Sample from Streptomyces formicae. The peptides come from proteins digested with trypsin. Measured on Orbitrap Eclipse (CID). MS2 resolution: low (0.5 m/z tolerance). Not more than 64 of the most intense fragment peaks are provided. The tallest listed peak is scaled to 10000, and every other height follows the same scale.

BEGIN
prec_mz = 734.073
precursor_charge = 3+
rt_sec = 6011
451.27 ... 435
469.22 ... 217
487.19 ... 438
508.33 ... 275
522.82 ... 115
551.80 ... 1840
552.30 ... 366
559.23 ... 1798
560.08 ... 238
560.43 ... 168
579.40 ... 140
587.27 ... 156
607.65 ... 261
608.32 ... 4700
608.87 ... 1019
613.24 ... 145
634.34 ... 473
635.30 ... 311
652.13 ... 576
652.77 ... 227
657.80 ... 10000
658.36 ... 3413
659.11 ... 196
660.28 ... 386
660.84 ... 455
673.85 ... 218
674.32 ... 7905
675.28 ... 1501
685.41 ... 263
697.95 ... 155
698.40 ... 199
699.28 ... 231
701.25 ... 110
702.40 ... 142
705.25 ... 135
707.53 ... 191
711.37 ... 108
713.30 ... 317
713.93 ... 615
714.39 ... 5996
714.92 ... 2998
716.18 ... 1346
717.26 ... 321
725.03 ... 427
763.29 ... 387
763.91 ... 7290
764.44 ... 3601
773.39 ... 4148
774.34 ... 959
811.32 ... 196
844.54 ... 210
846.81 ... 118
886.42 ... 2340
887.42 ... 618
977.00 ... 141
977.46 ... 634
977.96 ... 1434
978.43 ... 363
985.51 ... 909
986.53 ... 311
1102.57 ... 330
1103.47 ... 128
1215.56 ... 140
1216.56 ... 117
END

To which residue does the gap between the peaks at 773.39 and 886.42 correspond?
The difference is 113.03, which corresponds to leucine or isoleucine (L/I), residue mass 113.08.

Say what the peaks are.
551.80 → b7^2
559.23 → y5
560.08 → y5 isotope
608.32 → b8^2
634.34 → b3
657.80 → b9^2
674.32 → y6
675.28 → y6 isotope
713.30 → b4-H2O
714.39 → b10^2
763.91 → b11^2
773.39 → y7
774.34 → y7 isotope
844.54 → b5
886.42 → y8
887.42 → y8 isotope
985.51 → y9
986.53 → y9 isotope
1102.57 → b7
1103.47 → b7 isotope

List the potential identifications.
[TMTpro]-DTLPIEELVLVDPATDR
Assignment confidence: 0.99

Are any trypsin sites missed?
None.